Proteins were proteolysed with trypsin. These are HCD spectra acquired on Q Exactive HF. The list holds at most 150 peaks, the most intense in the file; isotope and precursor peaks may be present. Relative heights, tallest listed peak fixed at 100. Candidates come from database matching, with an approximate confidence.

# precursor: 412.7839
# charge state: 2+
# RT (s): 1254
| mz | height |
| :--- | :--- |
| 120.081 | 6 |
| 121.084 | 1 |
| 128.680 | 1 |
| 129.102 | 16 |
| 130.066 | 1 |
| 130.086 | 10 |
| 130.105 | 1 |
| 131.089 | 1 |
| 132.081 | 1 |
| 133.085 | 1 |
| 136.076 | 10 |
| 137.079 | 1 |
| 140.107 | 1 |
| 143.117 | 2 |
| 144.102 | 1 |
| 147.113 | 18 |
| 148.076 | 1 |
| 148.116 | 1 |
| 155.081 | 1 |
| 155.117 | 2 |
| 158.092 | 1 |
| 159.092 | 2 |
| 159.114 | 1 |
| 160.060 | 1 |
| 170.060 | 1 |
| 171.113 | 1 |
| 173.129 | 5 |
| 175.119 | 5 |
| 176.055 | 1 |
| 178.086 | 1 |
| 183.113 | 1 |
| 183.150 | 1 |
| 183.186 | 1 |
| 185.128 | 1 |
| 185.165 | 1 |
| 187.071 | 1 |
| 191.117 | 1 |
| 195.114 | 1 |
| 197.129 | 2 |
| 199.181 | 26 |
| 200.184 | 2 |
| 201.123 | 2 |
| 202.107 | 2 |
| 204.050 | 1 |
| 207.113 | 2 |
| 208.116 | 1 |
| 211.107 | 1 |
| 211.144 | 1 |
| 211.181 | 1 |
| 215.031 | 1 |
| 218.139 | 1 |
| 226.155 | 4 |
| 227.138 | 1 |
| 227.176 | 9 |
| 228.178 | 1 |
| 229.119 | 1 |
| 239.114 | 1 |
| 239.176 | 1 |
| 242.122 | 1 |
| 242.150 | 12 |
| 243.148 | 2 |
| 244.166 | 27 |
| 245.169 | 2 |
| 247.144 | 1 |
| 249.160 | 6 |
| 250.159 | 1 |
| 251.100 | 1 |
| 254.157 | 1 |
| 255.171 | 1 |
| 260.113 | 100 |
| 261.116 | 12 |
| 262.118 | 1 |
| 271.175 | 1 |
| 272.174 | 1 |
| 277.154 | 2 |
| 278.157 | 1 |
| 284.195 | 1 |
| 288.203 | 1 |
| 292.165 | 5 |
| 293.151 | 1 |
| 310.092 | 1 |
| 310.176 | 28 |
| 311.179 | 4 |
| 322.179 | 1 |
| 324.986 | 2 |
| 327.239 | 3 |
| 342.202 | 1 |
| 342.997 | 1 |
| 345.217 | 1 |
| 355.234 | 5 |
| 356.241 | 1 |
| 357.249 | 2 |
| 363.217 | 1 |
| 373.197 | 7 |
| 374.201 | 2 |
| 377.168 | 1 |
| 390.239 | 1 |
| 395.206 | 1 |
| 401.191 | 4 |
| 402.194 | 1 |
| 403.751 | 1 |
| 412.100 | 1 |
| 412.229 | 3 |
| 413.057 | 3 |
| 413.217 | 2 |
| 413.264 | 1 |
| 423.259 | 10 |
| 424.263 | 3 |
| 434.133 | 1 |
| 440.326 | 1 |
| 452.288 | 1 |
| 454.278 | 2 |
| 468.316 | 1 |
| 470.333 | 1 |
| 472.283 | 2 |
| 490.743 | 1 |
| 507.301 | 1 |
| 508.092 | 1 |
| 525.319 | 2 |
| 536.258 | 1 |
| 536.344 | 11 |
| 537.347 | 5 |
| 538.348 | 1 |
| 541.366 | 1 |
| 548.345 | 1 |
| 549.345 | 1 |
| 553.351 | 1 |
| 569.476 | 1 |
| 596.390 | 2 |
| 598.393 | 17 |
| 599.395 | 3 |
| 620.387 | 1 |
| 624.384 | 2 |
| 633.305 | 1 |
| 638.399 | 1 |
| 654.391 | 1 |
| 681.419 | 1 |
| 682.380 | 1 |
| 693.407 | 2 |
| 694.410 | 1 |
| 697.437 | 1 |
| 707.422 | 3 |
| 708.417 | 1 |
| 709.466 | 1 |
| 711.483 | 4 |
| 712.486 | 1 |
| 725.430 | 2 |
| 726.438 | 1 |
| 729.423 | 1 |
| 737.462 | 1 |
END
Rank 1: LLGALLPK 99%
Mods: none
Elemental formula: C40H73N9O9
Precursor error: +0.1 ppm
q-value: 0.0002
Observed mass: 823.553 Da
Matched peaks:
- 129.102: y1-H2O
- 130.086: y1-NH3
- 130.105: y1-H2O isotope
- 131.089: y1-NH3 isotope
- 147.113: y1
- 148.116: y1 isotope
- 199.181: a2
- 200.184: a2 isotope
- 226.155: y2-H2O
- 227.138: y2-NH3
- 227.176: b2
- 228.178: b2 isotope
- 242.150: int. LGA
- 244.166: y2
- 245.169: y2 isotope
- 284.195: b3
- 327.239: a4
- 355.234: b4
- 356.241: b4 isotope
- 357.249: y3
- 440.326: a5
- 468.316: b5
- 470.333: y4
- 541.366: y5
- 598.393: y6
- 599.395: y6 isotope
- 711.483: y7
- 712.486: y7 isotope